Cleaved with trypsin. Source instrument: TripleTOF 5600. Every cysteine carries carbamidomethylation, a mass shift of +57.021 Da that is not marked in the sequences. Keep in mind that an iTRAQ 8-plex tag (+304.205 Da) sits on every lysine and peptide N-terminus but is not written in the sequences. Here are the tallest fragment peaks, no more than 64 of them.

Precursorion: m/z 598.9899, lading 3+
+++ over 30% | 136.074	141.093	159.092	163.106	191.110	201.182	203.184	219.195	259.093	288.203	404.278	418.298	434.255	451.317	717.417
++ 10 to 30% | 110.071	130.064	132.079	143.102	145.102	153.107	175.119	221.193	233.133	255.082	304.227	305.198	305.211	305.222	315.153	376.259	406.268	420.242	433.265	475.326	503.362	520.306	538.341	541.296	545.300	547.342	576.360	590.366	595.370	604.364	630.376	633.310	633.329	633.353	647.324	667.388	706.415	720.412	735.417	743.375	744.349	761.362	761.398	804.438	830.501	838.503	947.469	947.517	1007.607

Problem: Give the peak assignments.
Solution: 159.092: imm. W; 175.119: y1; 288.203: y2; 305.211: tag ion; 406.268: a1; 434.255: b1; 547.342: b2; 630.376: b3-H2O; 633.329: y5; 717.417: b4-H2O; 735.417: b4; 743.375: y6-H2O; 744.349: y6-NH3; 830.501: b5-H2O; 947.469: y7

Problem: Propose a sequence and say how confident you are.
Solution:
1) EITSIWQTDELR (confidence 99%)

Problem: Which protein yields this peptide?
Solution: phosphoenolpyruvate carboxylase (Ahy_A09g041379, A0A445BCL2), residues 258 to 269; it is shared, with other genes numbering 5.

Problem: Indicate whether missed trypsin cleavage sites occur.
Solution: Missed cleavages: none.

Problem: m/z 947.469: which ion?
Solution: At m/z 947.469 the ion is y7, which denotes the last 7 residues (WQTDELR), charge 1+.

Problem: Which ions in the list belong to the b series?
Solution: b1, b2 and b4.